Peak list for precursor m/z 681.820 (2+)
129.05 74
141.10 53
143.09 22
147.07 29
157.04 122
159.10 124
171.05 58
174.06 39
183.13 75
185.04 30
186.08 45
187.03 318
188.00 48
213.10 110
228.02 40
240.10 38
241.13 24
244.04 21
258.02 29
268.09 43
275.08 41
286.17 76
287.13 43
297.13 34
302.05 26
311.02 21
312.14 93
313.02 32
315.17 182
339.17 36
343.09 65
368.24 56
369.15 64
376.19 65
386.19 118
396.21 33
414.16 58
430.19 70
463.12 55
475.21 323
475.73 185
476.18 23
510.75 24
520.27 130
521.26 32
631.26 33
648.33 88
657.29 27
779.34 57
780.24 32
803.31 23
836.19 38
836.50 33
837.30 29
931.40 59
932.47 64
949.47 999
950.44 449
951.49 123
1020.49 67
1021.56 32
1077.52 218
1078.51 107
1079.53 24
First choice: GEVGAP[Oxidation]GMQGSTGAK, low, 60%; else GEVGAPGM[Oxidation]QGSTGAK, low, 40%
The fragments leave the site open.
Protein: Pulmonary surfactant-associated protein D (Sftpd, P50404)
Species: Mus musculus
Ion assignments for the leading candidate: 129.05: y1-H2O; 147.07: y1; 159.10: a2; 187.03: b2; 268.09: b3-H2O; 275.08: y3; 286.17: b3; 315.17: a4; 343.09: b4; 376.19: y4; 386.19: a5; 396.21: b5-H2O; 414.16: b5; 463.12: y5; 475.21: y10 2+; 510.75: y11 2+; 520.27: y6; 521.26: y6 isotope; 631.26: y7-NH3; 648.33: y7; 779.34: y8; 780.24: y8 isotope; 836.50: y9; 931.40: y10-H2O; 932.47: y10-NH3; 949.47: y10; 950.44: y10 isotope; 1020.49: y11; 1021.56: y11 isotope; 1077.52: y12; 1078.51: y12 isotope

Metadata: The biological material was derived from Mus musculus. Enzyme used for proteolysis: trypsin. The fragment scans are low resolution (about ±0.5 m/z).